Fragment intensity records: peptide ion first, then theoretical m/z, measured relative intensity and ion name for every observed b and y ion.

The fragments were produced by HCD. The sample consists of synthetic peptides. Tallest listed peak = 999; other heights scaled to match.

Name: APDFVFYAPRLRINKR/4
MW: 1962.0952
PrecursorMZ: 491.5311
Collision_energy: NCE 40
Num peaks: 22
169.097 110 b2
175.119 999 y1
284.124 70 b3
303.214 70 y2
343.725 20 y5^2+
375.244 40 y9^3+
400.267 50 y6^2+
417.257 50 y3
429.598 40 y10^3+
478.621 370 y11^3+
511.644 300 y12^3+
526.844 80 y8^2+
530.341 50 y4
560.667 300 y13^3+
562.362 130 y9^2+
599.009 430 y14^3+
631.360 50 y15^3+
643.894 300 y10^2+
686.442 40 y5
717.428 559 y11^2+
766.962 180 y12^2+
840.496 40 y13^2+

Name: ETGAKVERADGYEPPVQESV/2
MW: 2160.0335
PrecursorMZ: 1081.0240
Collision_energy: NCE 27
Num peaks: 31
205.118 30 y2
359.156 20 b4
462.219 70 y4
487.251 10 b5
586.320 30 b6
658.341 80 y6
703.831 20 b13^2+
715.362 20 b7
752.357 70 b14^2+
755.393 999 y7
800.884 40 b15^2+
850.418 110 b16^2+
871.463 30 b8
884.436 40 y8
901.950 20 y16^2+
914.447 210 b17^2+
942.500 20 b9
965.979 20 y18^2+
978.969 290 b18^2+
1016.503 30 y19^2+
1022.485 140 b19^2+
1057.527 140 b10
1104.521 40 y10
1114.549 10 b11
1277.612 80 b12
1406.655 539 b13
1446.686 10 y13
1503.707 30 b14
1575.729 20 y14
1674.797 20 y15
1699.829 60 b16

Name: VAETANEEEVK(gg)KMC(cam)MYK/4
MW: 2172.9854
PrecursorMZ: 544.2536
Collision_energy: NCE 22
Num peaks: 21
147.113 90 y1
171.113 789 b2
300.155 120 b3
401.203 100 b4
430.695 70 y6^2+
487.230 50 y10^3+
525.256 100 b13^3+
551.764 140 y7^2+
568.258 130 y12^3+
586.283 140 b6
591.937 110 y13^3+
601.298 300 y8^2+
625.620 649 y14^3+
665.819 500 y9^2+
668.634 909 y15^3+
692.313 999 y16^3+
730.341 519 y10^2+
794.862 440 y11^2+
851.883 370 y12^2+
887.402 320 y13^2+
937.926 599 y14^2+